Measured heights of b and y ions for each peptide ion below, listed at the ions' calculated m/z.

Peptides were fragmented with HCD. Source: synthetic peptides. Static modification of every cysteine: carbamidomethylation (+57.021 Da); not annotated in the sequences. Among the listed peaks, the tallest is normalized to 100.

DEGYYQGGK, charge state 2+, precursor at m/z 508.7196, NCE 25
147.113 2 y1
204.134 2 y2
245.077 44 b2
261.156 12 y3
302.098 15 b3
386.685 2 y7++
389.214 8 y4
465.162 4 b4
552.278 33 y5
715.341 12 y6
772.362 100 y7

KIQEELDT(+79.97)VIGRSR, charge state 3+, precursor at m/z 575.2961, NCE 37
175.119 67 y1
238.140 28 y4++
242.186 50 b2
262.151 39 y2
294.682 39 y5++
344.217 100 y6++
370.245 22 b3
475.274 44 y4
499.287 6 b4
548.779 6 y9++
588.358 50 y5
613.300 11 y10++
628.330 22 b5
677.822 11 y11++
687.426 17 y6
741.414 28 b6
798.393 11 y13++
856.441 28 b7

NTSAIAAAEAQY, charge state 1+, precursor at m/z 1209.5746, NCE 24
216.098 5 b2
310.140 13 y2
374.167 17 b4
381.177 7 y3
487.251 31 b5
558.288 32 b6
581.257 10 y5
629.325 75 b7
652.294 24 y6
700.362 75 b8
723.331 37 y7
829.405 100 b9
836.415 10 y8
900.442 92 b10
1028.501 61 b11

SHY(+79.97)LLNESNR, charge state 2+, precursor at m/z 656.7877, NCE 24
175.119 5 y1
225.098 76 b2
289.162 3 y2
376.194 20 y3
468.128 37 b3
505.237 13 y4
581.212 28 b4
613.272 26 y9++
619.279 41 y5
694.296 29 b5
732.363 30 y6
808.339 11 b6
845.448 42 y7
937.382 14 b7
1024.414 1 b8
1088.477 100 y8
1138.456 1 b9

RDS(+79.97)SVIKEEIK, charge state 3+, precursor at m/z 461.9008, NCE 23
147.113 29 y1
260.197 84 y2
272.135 8 b2
323.692 14 y5++
380.234 30 y6++
433.710 9 b7++
473.284 11 y8++
498.232 10 b8++
518.282 19 y4
526.166 5 b4
556.784 5 y9++
562.753 100 b9++
619.295 13 b10++
625.234 28 b5
646.377 30 y5
738.318 36 b6
759.461 16 y6

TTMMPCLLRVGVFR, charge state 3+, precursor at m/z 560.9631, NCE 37
175.119 13 y1
203.103 16 b2
322.187 2 y2
334.143 3 b3
421.256 1 y3
478.277 5 y4
480.311 5 y8++
560.326 8 y9++
577.346 8 y5
608.853 100 y10++
674.373 38 y11++
739.893 55 y12++
790.417 6 y13++

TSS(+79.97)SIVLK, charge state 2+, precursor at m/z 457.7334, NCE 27
147.113 79 y1
189.087 71 b2
260.197 70 y2
356.085 6 b3
359.265 46 y3
407.210 19 y7++
472.349 14 y4
556.201 4 b5
559.381 39 y5
655.270 6 b6
726.380 100 y6
813.412 29 y7

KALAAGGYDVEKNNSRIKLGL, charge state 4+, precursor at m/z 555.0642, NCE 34
132.102 37 y1
189.123 28 y2
200.139 37 b2
256.663 9 b6++
302.207 9 y3
313.223 19 b3
381.572 6 y10+++
384.261 28 b4
424.586 6 y11+++
430.302 12 y4
455.298 22 b5
457.609 37 y12+++
495.951 31 y13+++
507.806 25 y9++
512.319 12 b6
543.386 3 y5
550.305 22 y14+++
569.341 72 b7
571.854 69 y10++
588.320 47 y16+++
611.999 53 y17+++
635.678 37 y18+++
636.375 100 y11++
639.350 6 b18+++
673.372 16 y19+++
685.909 44 y12++
697.052 12 y20+++
732.404 16 b8
743.423 69 y13++
786.520 6 y7
824.954 12 y14++
847.431 31 b9
853.465 16 y15++
881.976 59 y16++
900.562 6 y8
917.495 47 y17++
953.013 44 y18++
1014.605 16 y9
1142.700 6 y10

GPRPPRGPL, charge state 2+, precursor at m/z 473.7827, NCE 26
155.081 7 b2
229.155 10 y2
286.176 14 y3
311.183 45 b3
318.695 3 y6++
331.198 52 b6++
359.709 19 b7++
396.746 7 y7++
408.235 9 b4
442.277 14 y4
445.272 12 y8++
539.330 3 y5
636.383 100 y6
661.389 5 b6